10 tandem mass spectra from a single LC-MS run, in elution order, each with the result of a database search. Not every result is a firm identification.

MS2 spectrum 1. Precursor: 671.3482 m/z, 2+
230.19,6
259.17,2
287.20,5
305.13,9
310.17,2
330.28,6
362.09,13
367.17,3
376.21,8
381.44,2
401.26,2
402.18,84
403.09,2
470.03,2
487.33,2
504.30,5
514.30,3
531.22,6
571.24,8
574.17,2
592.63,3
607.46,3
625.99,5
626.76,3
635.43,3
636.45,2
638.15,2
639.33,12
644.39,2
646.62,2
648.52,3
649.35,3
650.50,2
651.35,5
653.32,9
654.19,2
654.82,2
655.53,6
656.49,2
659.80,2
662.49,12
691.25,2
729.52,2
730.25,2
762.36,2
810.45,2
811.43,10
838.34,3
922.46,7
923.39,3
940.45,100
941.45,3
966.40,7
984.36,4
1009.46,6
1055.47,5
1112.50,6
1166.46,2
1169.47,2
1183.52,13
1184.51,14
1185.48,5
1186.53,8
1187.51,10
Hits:
  [TMT6plex]-GN[Deamidated]EC[Carbamidomethyl]FQK[TMT6plex] (confidence 0.98)
Formula: C52[13C]8H94N12[15N]2O18S | Intensity explained: 57% | Observed mass: 1340.682 Da | Order taken from the database: none
Assigned peaks:
  940.45 y5
  402.18 b2
  662.49 prec-H2O^2+
  811.43 y4
  376.21 y1
  922.46 y5-H2O
  966.40 b6
  531.22 b3
  504.30 y2
  1055.47 y6
  287.20 b1
  651.35 y3
  941.45 y5 13C
  838.34 b5
  514.30 b3-NH3
  487.33 y2-NH3
  259.17 a1
  691.25 b4
  403.09 b2 13C

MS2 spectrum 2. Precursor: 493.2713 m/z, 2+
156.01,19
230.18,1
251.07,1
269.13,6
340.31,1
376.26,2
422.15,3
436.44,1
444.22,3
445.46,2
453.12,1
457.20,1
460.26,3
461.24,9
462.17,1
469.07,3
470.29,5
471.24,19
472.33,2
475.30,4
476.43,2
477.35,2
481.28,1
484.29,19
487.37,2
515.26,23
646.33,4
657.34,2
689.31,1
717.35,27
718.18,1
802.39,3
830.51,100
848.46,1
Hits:
  [TMT6plex]-VADMALH (confidence 0.99)
Formula: C40[13C]4H73N10[15N]O12S | Intensity explained: 81% | Observed mass: 984.528 Da | Peptide ends: one end was not made by the enzyme | Order taken from the database: V1-D3
Assigned peaks:
  830.51 b6
  717.35 b5
  515.26 b3
  471.24 y4
  484.29 prec-H2O^2+
  156.01 y1
  269.13 y2
  646.33 b4
  802.39 a6
  487.37 a3
  472.33 y4 13C
  718.18 b5 13C

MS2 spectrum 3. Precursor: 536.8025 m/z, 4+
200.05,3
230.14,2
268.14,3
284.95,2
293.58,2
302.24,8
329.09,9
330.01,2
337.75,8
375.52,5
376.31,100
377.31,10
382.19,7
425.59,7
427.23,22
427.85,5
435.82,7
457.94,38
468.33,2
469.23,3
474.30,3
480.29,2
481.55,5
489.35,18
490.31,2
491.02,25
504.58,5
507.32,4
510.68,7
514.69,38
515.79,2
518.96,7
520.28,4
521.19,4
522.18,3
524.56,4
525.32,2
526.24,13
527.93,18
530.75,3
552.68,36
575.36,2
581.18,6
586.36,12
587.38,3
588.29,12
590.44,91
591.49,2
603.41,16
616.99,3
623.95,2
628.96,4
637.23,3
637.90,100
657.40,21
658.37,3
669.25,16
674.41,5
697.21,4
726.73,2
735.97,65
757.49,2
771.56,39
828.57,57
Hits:
  [TMT6plex]-N[Deamidated]HDHQEIAVPVANLK[TMT6plex] (confidence 0.75)
  [TMT6plex]-NHDHQ[Deamidated]EIAVPVANLK[TMT6plex] (confidence 0.25)
Observed mass: 2143.181 Da
Assigned peaks (first sequence):
  376.31 y1
  637.90 b9^2+
  590.44 b14^3+
  735.97 b11^2+
  828.57 b13^2+
  771.56 b12^2+
  457.94 b10^3+
  514.69 b12^3+
  552.68 b7^2+ or b13^3+
  491.02 b11^3+
  657.40 y4-NH3
  489.35 y2
  603.41 y3
  588.29 b8^2+
  586.36 y3-NH3
  377.31 y1 13C
  674.41 y4
  658.37 y4-NH3 13C
  587.38 y3-NH3 13C
  490.31 y2 13C

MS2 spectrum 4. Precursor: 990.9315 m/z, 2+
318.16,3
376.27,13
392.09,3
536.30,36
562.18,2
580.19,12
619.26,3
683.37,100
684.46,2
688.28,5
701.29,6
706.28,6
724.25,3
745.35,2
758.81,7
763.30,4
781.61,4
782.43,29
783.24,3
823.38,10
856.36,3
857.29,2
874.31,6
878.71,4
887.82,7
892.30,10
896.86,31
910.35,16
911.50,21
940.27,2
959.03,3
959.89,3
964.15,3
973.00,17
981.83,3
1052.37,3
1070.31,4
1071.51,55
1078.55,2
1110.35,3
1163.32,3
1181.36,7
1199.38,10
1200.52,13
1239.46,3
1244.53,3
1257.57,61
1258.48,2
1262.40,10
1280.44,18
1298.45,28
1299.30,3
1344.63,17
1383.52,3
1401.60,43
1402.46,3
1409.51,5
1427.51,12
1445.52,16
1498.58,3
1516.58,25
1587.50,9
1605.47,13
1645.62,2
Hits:
  TSFEDGSGEC[Carbamidomethyl]EVFC[Carbamidomethyl]K[TMT6plex] (confidence 0.99)
Formula: C80[13C]4H126N19[15N]O31S2 | Intensity explained: 88% | Observed mass: 1979.848 Da | Order taken from the database: T1-S2
Assigned peaks:
  683.37 y3
  1257.57 y8
  1071.51 y6
  1401.60 y10
  536.30 y2
  896.86 y13^2+
  782.43 y4
  1298.45 b12
  1516.58 y11
  911.50 y5
  1280.44 b12-H2O
  1344.63 y9
  910.35 b9
  1445.52 b13
  1200.52 y7
  376.27 y1
  1605.47 b14
  1427.51 b13-H2O
  580.19 b5
  892.30 b9-H2O
  1199.38 b11
  823.38 y12^2+
  1587.50 b14-H2O
  758.81 y11^2+
  1181.36 b11-H2O
  701.29 y10^2+
  706.28 b7-H2O
  763.30 b8-H2O
  1070.31 b10
  1299.30 b12 13C
  1239.46 y8-H2O
  619.26 b6-H2O
  981.83 prec-H2O^2+
  1402.46 y10 13C
  724.25 b7
  1383.52 y10-H2O
  1498.58 y11-H2O
  318.16 b3-H2O
  1052.37 b10-H2O
  783.24 y4 13C
  684.46 y3 13C
  1258.48 y8 13C
  1645.62 y12
  562.18 b5-H2O

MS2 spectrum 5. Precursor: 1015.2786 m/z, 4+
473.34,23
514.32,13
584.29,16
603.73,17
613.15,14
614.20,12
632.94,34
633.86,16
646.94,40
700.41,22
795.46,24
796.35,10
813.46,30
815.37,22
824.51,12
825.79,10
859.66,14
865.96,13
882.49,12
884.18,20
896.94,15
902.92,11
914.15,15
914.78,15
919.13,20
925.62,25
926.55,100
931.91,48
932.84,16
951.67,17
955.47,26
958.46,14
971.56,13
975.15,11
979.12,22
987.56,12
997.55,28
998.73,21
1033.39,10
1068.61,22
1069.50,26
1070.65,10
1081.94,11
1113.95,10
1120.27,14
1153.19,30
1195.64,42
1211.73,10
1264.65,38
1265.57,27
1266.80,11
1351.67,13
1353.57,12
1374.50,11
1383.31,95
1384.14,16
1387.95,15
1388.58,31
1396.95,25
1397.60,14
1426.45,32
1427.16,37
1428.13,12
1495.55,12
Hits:
  [TMT6plex]-EAPSPLMIHSPQMSQFQSLTHQSPPQQNVQPK[TMT6plex] isolated at M+2 (confidence 0.70)
  [TMT6plex]-EAPSPLMIHSPQ[Deamidated]MSQFQSLTHQSPPQQNVQPK[TMT6plex] isolated at M+1 (confidence 0.15)
  [TMT6plex]-EAPSPLMIHSPQMSQ[Deamidated]FQSLTHQSPPQQNVQPK[TMT6plex] isolated at M+1 (confidence 0.05)
Observed mass: 4057.085 Da (M+2 peak)
Assigned peaks (first sequence):
  1195.64 b30^3+ or y19-H2O^2+
  646.94 b10^2+
  1264.65 y9
  632.94 y9^2+
  1426.45 y23^2+
  1265.57 y9 13C
  955.47 b7
  1396.95 b23^2+
  473.34 y2
  1068.61 b8
  700.41 y4
  584.29 y3-NH3 or y8^2+
  1351.67 y10
  824.51 b6
  1211.73 b20-H2O^2+

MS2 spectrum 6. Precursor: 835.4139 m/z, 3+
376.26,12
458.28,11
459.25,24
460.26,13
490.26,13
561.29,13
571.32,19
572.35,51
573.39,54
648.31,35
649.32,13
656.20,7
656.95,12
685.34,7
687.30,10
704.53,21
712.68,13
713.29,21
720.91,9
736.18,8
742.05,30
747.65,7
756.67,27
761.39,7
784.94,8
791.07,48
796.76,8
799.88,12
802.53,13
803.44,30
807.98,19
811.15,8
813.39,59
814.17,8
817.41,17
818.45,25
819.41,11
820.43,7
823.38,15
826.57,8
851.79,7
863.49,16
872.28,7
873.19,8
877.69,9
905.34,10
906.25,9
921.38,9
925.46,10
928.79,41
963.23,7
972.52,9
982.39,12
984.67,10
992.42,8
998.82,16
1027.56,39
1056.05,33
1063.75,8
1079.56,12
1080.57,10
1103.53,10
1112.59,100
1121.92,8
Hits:
  [TMT6plex]-QDLTSFNM[Oxidation]ELSSSGISADLSR isolated at M+1 (confidence 0.90)
Formula: C101[13C]4H172N27[15N]O40S | Intensity explained: 38% | Observed mass: 2503.220 Da (M+1 peak) | Order taken from the database: Q1-T4, S5-F6, N7-L10, D18-R21
Assigned peaks:
  1112.59 b19-H2O^2+
  791.07 b12-H2O^2+
  928.79 b15^2+
  648.31 y6
  1056.05 b18-H2O^2+
  756.67 b11^2+
  818.45 y8
  649.32 y6 13C
  561.29 y5
  490.26 y4
  799.88 b12^2+
  1079.56 y11
  819.41 y8 13C
  687.30 b4
  905.34 y9
  1080.57 y11 13C
  921.38 b6
  992.42 y10
  761.39 y7

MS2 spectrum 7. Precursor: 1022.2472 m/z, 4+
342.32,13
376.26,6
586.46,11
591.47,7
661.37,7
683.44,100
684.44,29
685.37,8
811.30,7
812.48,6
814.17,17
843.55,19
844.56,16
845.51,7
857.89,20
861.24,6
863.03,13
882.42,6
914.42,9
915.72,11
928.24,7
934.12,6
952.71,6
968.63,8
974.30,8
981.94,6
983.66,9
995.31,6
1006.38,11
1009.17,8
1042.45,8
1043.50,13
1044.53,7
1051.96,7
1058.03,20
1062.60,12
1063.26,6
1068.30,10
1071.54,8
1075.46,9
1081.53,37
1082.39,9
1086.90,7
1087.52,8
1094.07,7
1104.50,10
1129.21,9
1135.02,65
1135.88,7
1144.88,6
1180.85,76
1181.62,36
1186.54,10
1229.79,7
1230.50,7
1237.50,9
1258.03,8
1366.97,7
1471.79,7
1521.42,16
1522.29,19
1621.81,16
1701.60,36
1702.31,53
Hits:
  [TMT6plex]-MSLSMTSITSASEASPEHGPEPGPEDSVEAC[Carbamidomethyl]PPIK[TMT6plex] isolated at M+2 (confidence 0.90)
Formula: C167[13C]8H281N41[15N]2O62S3 | Intensity explained: 40% | Observed mass: 4084.960 Da (M+2 peak) | Order taken from the database: M1-T9, S10-S15, P16-E21, P22-S27, P33-I34
Assigned peaks:
  683.44 y4
  1180.85 b21^2+
  1701.60 b31^2+
  684.44 y4 13C
  843.55 y5
  1521.42 b28^2+
  863.03 y14^2+
  342.32 y4^2+
  1043.50 y7
  1062.60 b8-H2O
  586.46 y3
  1186.54 y20^2+
  914.42 y6
  968.63 y26^3+
  1471.79 b27^2+
  1044.53 y7 13C
  376.26 y1

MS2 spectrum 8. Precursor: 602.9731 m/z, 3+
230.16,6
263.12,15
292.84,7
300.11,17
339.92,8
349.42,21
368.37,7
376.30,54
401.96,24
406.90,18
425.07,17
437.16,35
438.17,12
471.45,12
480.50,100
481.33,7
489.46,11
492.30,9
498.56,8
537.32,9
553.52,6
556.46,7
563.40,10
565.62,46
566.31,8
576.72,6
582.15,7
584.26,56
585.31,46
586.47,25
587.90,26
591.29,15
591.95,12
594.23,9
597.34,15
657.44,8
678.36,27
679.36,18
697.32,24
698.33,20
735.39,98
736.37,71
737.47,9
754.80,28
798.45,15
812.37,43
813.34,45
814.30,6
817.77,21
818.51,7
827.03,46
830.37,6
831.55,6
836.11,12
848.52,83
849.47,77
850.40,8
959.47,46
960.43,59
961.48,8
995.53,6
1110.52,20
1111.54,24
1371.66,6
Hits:
  [TMT6plex]-VYADGIFDLFHSGH (confidence 0.99)
Formula: C82[13C]4H120N19[15N]O23 | Intensity explained: 52% | Observed mass: 1805.897 Da | Peptide ends: one end was not made by the enzyme | Order taken from the database: V1-Y2, S12-H14
Assigned peaks:
  480.50 y8^2+
  735.39 b5
  848.52 b6
  584.26 y5
  565.62 y10^2+
  959.47 y8
  812.37 y7
  437.16 y4
  754.80 b11^2+
  678.36 b4
  697.32 y6
  1111.54 y10-H2O
  349.42 y6^2+
  1110.52 b8
  406.90 y7^2+
  300.11 y3
  597.34 prec-H2O^3+
  471.45 y8-H2O^2+
  438.17 y4 13C
  489.46 b7-H2O^2+
  563.40 b3
  492.30 b2
  339.92 b4^2+
  566.31 y5-H2O
  498.56 b7^2+
  368.37 b5^2+
  292.84 y5^2+
  830.37 b6-H2O
  995.53 b7

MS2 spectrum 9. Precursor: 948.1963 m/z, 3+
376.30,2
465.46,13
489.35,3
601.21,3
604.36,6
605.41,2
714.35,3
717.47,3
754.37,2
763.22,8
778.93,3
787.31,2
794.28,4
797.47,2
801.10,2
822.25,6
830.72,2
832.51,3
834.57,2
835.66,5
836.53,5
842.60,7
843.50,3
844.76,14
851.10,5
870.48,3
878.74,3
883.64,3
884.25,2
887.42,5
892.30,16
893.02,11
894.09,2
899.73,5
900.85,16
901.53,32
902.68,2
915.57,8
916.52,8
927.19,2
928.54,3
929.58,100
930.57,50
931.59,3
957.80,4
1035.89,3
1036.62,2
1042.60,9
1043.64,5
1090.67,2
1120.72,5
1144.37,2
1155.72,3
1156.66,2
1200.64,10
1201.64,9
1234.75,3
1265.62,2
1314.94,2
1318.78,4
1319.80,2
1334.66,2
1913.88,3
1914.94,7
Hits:
  TLVQNNC[Carbamidomethyl]LTRPNIYLIPDIDLK[TMT6plex] (confidence 0.99)
Formula: C124[13C]4H213N32[15N]O37S | Intensity explained: 61% | Observed mass: 2841.567 Da | Order taken from the database: T1-L2, V3-N5, N6-R10, P11-I13
Assigned peaks:
  929.58 y6
  930.57 y6 13C
  900.85 b15^2+
  844.76 b14^2+
  465.46 y6^2+
  1200.64 b10
  1042.60 y7
  1201.64 b10 13C
  763.22 b13^2+ or y17^3+
  604.36 y3
  822.25 y12^2+
  1043.64 y7 13C
  957.80 b16^2+
  1318.78 y9
  1155.72 y8
  489.35 y2
  717.47 y4
  1913.88 b16
  832.51 y5
  1319.80 y9 13C
  1144.37 y17^2+
  605.41 y3 13C
  376.30 y1
  1314.94 y20^2+
  1156.66 y8 13C

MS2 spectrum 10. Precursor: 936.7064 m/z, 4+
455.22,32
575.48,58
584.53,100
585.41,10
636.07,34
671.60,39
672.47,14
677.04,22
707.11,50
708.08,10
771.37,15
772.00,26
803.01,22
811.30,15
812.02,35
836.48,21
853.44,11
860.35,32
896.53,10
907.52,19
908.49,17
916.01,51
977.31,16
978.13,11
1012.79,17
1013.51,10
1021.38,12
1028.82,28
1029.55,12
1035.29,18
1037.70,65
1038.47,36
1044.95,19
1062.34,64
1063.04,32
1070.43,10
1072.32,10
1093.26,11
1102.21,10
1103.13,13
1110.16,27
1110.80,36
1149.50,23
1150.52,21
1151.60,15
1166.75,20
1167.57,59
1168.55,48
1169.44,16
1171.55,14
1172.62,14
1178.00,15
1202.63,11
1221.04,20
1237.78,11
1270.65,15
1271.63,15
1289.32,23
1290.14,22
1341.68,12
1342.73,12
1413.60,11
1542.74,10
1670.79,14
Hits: no peptide assigned
Observed mass: 3742.796 Da

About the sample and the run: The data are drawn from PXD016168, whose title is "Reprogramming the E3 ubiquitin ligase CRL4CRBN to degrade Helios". Organism: Homo sapiens. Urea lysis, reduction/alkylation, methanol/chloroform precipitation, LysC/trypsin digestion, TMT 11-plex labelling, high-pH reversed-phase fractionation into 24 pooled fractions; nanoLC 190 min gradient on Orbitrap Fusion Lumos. Experimental condition: run type: fraction series; strain: Jurkat; material: cells; health: T-cell acute lymphoblastic leukemia cell line; time: 4 hours; tmt channels: vehicle (DMSO) x3, ALV1 1 µM, ALV2 1 µM; fraction: 2. The digest was prepared with trypsin. Spectra from Orbitrap Fusion Lumos, fragmentation method CID. Fragment masses are of low resolution, good to about 0.5 m/z.